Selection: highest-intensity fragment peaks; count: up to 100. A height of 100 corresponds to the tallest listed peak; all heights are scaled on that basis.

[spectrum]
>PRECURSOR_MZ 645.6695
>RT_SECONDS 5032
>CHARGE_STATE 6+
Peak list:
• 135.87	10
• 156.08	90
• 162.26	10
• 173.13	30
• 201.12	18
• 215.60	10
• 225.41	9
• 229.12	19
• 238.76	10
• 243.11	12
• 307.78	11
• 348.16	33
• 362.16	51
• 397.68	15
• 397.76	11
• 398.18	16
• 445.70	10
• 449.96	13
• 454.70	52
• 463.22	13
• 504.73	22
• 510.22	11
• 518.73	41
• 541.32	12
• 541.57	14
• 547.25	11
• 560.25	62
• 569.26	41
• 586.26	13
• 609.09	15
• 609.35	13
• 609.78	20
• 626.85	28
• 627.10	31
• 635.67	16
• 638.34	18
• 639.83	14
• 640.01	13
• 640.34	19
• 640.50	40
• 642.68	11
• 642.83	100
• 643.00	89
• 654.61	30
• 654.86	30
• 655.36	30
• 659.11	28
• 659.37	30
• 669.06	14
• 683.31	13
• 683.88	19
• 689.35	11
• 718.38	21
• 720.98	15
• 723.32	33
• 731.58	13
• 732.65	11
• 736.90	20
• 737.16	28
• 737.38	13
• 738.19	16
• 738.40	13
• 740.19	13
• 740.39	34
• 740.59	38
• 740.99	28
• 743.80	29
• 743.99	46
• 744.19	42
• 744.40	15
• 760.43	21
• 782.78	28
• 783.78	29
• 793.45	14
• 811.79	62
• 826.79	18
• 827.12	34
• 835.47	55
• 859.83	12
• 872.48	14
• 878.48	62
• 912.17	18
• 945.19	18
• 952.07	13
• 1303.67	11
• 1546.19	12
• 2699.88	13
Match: DENRAHANQTVEASGESLQRLVLAAGARRATLGAAQH, probability 90%
Modifications: none
Precursor mass error: -1.7 ppm
Bonds covered: 11 of 36
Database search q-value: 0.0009
Protein: Translation initiation factor eIF2B subunit beta (LOC113492244, A0A7E5VAX0)
Residues: 94-130
Species: Trichoplusia ni
Marked peaks: 642.83 prec-NH3^6, 156.08 y1, 643.00 prec-NH3^6 iso1, 560.25 b10-H2O^2, 811.79 y24^3, 878.48 y26^3, 835.47 y25^3, 454.70 b8^2, 362.16 b6^2, 569.26 b10^2, 518.73 b9^2, 723.32 b6, 782.78 y23^3, 609.78 b11-H2O^2, 945.19 y28^3, 397.68 b7^2, 586.26 b5, 683.31 b12^2, 510.22 b9-NH3^2, 642.68 prec-H2O^6, 445.70 b8-H2O^2

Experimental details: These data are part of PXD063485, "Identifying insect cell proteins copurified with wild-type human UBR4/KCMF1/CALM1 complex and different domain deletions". Sample species: Trichoplusia ni. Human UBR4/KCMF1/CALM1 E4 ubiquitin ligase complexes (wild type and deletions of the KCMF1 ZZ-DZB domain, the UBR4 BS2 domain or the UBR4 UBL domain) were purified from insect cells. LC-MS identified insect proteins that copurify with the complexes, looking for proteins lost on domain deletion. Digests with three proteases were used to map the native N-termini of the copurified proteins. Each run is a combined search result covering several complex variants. The sample: strain: High Five cells; material: purified recombinant human UBR4/KCMF1/CALM1 complex with copurified insect proteins; extract: HisTrap affinity and size-exclusion purification. Digestion was done with Asp-N. Acquired on Orbitrap Exploris 480 with HCD.